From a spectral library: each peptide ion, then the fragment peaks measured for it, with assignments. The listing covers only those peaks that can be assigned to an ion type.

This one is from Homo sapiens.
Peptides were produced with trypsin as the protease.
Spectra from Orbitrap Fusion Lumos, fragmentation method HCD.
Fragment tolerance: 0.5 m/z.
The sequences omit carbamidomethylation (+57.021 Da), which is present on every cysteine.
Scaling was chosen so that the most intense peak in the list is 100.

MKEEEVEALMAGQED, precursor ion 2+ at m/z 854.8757
245.05 31 y2-H2O
263.02 10 y2
371.14 6 b3-H2O
389.15 6 b3
391.11 6 y3
431.18 7 y4-NH3
502.17 7 y5-NH3
518.21 6 b4
519.17 10 y5
647.14 7 b5
650.22 10 y6
746.18 10 b6 or y7-NH3
788.39 8 b14²⁺
846.12 100 precursor-H2O²⁺
946.32 17 b8 or y9-NH3
1059.44 22 b9
1060.41 13 b9 isotope
1190.49 13 b10
1191.45 9 y11
1261.41 8 b11
Certainty: 99%

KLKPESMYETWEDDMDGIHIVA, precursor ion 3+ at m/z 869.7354
159.04 100 W immonium
242.12 33 b2
370.14 36 b3
421.24 22 y4-H2O
439.15 49 y4
489.32 22 b8²⁺
604.48 29 b10²⁺
609.22 28 y6
683.31 35 b6
697.30 23 b11²⁺
724.29 29 y7
814.44 21 b7
855.28 31 y8
897.35 36 y15²⁺
970.38 37 y9
977.47 34 b8
978.38 21 b8 isotope
1085.46 60 y10
1086.42 36 y10 isotope
1089.47 22 b9-NH3
1106.44 63 b9
1107.48 36 b9 isotope
1153.76 20 b19²⁺
1189.53 35 b10-H2O
1207.50 82 b10
1208.51 46 b10 isotope
1214.44 60 y11
1215.37 39 y11 isotope
1393.62 24 b11
1400.51 35 y12
1401.49 25 y12 isotope
1501.53 23 y13
Certainty: 90%